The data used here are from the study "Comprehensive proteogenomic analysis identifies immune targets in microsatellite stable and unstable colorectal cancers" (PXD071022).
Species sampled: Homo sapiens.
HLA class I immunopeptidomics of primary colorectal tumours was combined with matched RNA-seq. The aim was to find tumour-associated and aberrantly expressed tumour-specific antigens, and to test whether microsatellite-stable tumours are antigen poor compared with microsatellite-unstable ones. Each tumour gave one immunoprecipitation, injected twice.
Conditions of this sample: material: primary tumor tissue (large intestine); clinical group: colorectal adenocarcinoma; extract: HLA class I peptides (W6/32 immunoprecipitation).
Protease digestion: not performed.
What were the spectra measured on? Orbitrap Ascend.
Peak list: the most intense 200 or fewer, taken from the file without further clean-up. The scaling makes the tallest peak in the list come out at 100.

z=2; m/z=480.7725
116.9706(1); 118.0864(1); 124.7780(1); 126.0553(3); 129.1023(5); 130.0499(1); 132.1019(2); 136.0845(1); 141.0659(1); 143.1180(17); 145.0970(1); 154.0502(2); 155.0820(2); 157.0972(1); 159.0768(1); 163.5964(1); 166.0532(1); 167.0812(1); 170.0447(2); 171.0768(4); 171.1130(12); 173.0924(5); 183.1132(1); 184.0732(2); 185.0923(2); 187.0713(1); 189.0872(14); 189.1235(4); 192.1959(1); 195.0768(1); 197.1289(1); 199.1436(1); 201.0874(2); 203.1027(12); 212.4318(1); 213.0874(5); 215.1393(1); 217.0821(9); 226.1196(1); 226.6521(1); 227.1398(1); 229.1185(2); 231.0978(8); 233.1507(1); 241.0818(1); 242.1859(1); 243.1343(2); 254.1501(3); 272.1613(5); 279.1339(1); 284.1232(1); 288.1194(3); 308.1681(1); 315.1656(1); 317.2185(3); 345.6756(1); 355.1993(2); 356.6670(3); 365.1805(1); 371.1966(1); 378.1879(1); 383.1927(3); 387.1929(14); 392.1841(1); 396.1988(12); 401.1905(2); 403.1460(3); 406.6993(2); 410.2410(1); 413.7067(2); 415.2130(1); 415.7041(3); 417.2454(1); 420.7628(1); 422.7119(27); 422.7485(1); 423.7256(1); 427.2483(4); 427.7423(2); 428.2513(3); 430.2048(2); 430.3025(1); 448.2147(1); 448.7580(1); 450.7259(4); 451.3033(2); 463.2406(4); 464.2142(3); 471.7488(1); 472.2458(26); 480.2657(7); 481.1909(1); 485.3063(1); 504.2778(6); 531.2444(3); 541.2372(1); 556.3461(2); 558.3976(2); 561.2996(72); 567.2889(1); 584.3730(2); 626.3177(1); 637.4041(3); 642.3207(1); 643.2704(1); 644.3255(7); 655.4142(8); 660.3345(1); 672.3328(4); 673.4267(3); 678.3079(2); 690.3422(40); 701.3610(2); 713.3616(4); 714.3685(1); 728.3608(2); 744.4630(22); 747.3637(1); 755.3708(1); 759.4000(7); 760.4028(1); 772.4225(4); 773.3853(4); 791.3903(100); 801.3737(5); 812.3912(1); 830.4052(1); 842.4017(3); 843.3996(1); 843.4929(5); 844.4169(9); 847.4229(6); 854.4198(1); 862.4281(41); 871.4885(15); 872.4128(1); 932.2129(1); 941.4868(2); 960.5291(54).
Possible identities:
1. SEADKIKVA, 90%
Calculated monoisotopic mass: 959.5288 Da; Error: +1.8 ppm; Bond coverage: 7 of 8; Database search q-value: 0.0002; Protein match: Inosine-5'-monophosphate dehydrogenase 2 (IMPDH2, P12268); Precursor neutral mass: 959.530 Da
Labelled peaks:
mz,ion
189.1235,y2
317.2185,y3
430.3025,y4
558.3976,y5
673.4267,y6
744.4630,y7
217.0821,b2
288.1194,b3
403.1460,b4
531.2444,b5
644.3255,b6
772.4225,b7
871.4885,b8
171.1130,y2-H2O
655.4142,y6-H2O
626.3177,b6-H2O
189.0872,a2
843.4929,a8